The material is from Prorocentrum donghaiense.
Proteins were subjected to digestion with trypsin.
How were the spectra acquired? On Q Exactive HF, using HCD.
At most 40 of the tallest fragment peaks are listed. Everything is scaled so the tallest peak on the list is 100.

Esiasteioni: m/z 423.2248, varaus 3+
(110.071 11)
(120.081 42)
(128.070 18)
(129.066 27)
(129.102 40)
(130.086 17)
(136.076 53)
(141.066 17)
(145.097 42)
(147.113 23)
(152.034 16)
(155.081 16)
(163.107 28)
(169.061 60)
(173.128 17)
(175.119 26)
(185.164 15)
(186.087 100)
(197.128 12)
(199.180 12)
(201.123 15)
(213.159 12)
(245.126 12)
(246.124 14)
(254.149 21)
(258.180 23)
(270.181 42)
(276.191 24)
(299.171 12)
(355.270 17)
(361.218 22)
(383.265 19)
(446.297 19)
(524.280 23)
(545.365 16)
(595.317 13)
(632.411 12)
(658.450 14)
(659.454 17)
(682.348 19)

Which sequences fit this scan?
VTAAGSVSAYVSR (prob. 99%)

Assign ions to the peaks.
136.08 immonium Y | 173.13 a2 | 175.12 y1 | 201.12 b2 | 245.13 y2-NH3 | 254.15 b3-H2O | 361.22 y3 | 524.28 y4 | 595.32 y5 | 682.35 y6

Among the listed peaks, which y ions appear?
y1, y3, y4, y5 and y6.